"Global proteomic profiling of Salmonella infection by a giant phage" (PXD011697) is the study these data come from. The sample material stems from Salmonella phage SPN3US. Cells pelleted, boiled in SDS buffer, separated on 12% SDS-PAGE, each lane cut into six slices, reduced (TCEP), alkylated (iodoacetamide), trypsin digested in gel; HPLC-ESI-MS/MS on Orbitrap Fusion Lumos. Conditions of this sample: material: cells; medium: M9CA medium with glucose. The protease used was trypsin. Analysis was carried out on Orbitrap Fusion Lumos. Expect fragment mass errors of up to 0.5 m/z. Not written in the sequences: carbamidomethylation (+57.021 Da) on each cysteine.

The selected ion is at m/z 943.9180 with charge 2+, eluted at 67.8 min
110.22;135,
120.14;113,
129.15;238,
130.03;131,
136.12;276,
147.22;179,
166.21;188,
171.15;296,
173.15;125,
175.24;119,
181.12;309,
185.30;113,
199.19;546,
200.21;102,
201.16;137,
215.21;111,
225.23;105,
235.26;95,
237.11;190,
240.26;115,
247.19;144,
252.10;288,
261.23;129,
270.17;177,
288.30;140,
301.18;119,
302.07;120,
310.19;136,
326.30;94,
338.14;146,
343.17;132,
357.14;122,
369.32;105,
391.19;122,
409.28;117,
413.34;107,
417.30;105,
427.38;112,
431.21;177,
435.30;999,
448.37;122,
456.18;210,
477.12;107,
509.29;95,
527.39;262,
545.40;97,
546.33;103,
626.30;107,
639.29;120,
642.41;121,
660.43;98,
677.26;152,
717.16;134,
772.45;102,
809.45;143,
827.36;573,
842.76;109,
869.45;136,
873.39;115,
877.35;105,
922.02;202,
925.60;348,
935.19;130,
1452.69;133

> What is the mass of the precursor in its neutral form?
Computed: 1885.821 Da. Method: (m/z − 1.00728) × 2.

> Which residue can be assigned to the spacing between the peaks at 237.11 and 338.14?
The residue mass of threonine (T) is 101.05, which matches the gap of 101.03.

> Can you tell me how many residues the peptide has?
A total of 18 residues.

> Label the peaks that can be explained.
166.21 y(1) +F, 237.11 y(2) +A, 338.14 y(3) +T, 435.30 y(4) +P, 225.23 b(2) +HS, 326.30 b(3) +T, 427.38 b(4) +T, 639.29 b(6) +PD, 827.36 b(8) +GM, 1452.69 b(14), 417.30 y(4)-H2O, 409.28 b(4)-H2O, 809.45 b(8)-H2O, 935.19 p-H2O 2+, 120.14 immonium F

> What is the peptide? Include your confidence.
HSTTPDGMPDDQAVPTAF, 99%

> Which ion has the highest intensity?
The annotation at m/z 435.30 is y(4), which stands for the last 4 residues (PTAF), charge 1+.

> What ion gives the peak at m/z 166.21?
The annotation at m/z 166.21 is y(1), which stands for the last residue (F), charge 1+.

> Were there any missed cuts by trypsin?
Zero missed sites.

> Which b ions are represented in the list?
b2, b3, b4, b6, b8 and b14.